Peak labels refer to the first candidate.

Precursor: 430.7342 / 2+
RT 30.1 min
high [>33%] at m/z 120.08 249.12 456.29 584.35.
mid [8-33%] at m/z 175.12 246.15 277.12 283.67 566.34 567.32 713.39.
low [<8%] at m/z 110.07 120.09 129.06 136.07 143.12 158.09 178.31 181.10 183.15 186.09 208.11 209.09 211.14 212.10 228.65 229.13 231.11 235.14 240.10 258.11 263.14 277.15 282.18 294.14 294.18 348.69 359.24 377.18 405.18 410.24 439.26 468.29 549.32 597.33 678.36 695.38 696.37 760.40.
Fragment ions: 175.12 -> y1, 246.15 -> y2, 359.24 -> y3, 456.29 -> y4, 228.65 -> y4^2+, 584.35 -> y5, 713.39 -> y6, 277.12 -> b2, 405.18 -> b3, 158.09 -> y1-NH3, 229.13 -> y2-NH3, 439.26 -> y4-NH3, 567.32 -> y5-NH3, 695.38 -> y6-H2O, 696.37 -> y6-NH3, 348.69 -> y6-NH3^2+, 249.12 -> a2, 377.18 -> a3, 183.15 -> internal PI-CO, 211.14 -> internal PI, 240.10 -> internal EQ-H2O, 258.11 -> internal EQ, 282.18 -> internal PIA, 410.24 -> internal QPIA, 120.08 -> imm. F
Top candidate: FEQPIAR (confidence 99%)
Molecular formula: C39H61N11O11 | Error: -1.6 ppm | Bonds covered: 6 of 6

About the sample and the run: Species listed for the study: Yarrowia lipolytica and Rhodotorula toruloides. The sample: strain: IFO0880; material: cells; method: label-free data-dependent acquisition, Orbitrap Fusion Lumos. Enzymatic digestion was performed using trypsin. Note that fragmentation was by HCD.